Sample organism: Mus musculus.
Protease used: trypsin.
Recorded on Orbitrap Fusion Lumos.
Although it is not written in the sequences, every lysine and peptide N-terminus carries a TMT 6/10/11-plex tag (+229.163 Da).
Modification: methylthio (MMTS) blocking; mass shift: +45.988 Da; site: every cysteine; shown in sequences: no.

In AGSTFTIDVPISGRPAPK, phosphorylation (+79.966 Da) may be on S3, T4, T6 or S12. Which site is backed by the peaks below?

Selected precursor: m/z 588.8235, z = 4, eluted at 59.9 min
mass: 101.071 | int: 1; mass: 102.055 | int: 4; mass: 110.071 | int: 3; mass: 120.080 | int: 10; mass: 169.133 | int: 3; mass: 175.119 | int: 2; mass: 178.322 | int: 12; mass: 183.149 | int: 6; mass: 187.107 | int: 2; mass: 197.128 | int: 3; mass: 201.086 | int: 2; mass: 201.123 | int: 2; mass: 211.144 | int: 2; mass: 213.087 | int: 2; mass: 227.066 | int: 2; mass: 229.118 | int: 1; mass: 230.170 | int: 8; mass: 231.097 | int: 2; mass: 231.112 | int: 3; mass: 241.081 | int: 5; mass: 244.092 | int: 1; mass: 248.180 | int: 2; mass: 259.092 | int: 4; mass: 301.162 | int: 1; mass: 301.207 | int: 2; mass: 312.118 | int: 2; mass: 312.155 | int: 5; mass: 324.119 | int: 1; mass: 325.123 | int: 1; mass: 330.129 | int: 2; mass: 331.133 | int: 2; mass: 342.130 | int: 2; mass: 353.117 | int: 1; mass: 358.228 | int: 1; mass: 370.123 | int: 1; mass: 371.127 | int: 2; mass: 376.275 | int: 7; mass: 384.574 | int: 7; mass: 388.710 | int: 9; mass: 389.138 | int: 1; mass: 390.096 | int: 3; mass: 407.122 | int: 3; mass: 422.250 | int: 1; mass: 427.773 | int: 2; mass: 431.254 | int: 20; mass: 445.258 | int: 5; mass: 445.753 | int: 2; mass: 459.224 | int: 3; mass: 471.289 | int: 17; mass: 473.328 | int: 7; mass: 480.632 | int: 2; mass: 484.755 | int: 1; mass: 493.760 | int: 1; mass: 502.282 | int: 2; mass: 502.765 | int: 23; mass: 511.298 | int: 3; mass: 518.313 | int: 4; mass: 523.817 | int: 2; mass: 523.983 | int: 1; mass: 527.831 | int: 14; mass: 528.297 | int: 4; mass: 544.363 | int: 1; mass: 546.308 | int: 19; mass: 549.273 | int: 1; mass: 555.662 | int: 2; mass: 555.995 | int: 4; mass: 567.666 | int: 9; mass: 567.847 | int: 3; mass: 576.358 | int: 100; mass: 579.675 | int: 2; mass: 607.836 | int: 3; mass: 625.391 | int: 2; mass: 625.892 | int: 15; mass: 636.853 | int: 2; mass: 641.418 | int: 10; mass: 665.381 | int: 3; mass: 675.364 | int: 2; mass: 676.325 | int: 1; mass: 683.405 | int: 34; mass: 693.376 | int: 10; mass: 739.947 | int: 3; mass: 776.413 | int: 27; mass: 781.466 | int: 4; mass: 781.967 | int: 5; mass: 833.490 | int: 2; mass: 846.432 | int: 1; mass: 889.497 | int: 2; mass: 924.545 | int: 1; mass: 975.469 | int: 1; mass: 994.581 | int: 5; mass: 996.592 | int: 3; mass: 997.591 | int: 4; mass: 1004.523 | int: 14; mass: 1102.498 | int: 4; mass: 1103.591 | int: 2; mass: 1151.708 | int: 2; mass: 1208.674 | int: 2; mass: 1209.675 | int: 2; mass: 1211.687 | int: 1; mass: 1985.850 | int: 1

The modification lies on T6, hence AGSTFT[+79.9663]IDVPISGRPAPK. Ion evidence (b4 at 546.308 and b5 at 693.376) fits T6, not T4. Fits T6, not S3: b3 at 445.258, b4 at 546.308 and b5 at 693.376. Ion evidence (y7(2+) at 471.289, y9(2+) at 576.358 and y11(2+) at 683.405) fits T6, not S12.

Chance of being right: 99%
Peak assignments: 120.080 = imm(F), 169.133 = VP-28 internal, 183.149 = PI-28 internal, 197.128 = VP internal, 201.123 = IS internal, 211.144 = PI internal, 229.118 = ID internal, 230.170 = cleaved tag, 301.162 = SGR internal, 301.207 = b1, 312.155 = DVP internal, 358.228 = b2, 376.275 = y1, 384.574 = y9(3+), 422.250 = RPAP internal, 427.773 = y6(2+), 445.258 = b3, 471.289 = y7(2+), 473.328 = y2, 511.298 = PISGR internal, 518.313 = a4, 527.831 = y8(2+), 528.297 = b4-18, 544.363 = y3, 546.308 = b4, 567.847 = y9-17(2+), 576.358 = y9(2+), 625.892 = y10(2+), 641.418 = y4, 665.381 = a5, 675.364 = b5-18, 683.405 = y11(2+), 693.376 = b5, 739.947 = y12(2+), 776.413 = b6-98, 781.466 = y13-98(2+), 781.967 = y13-98(2+) isotope, 889.497 = b7-98, 924.545 = y7-17, 1004.523 = b8-98, 1102.498 = b8, 1103.591 = b9-98, 1151.708 = y9